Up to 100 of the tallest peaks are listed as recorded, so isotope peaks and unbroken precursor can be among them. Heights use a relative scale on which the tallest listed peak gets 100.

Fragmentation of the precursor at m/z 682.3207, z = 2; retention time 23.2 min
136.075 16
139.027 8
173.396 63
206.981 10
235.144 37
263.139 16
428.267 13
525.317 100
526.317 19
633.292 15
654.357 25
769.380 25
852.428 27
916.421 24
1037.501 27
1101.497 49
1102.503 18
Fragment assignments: 428.267 = y4, 525.317 = y5, 654.357 = y6, 769.380 = y7, 916.421 = y8, 1101.497 = y10, 263.139 = b2, 852.428 = y8-CH4SO, 1037.501 = y10-CH4SO, 235.144 = a2, 136.075 = immonium Y, 526.317 = y5 isotope, 1102.503 = y10 isotope
Shortlist: {"VYGQM(ox)DEPPGVR": "high"}
Formula: C58H90N16O20S
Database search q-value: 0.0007
Protein match: ATP synthase subunit beta (atpD1, A0A0D8FYN2)
Protein positions: 225-236
Peptide ends: one end was not made by the enzyme

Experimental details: The sample is from Ferrimicrobium acidiphilum DSM 19497. Experimental condition: run type: fraction series; strain: DSM 19497; material: cells; fraction: basic reverse phase fraction 04. Protease used: trypsin. Which instrument and fragmentation? Orbitrap Fusion and HCD.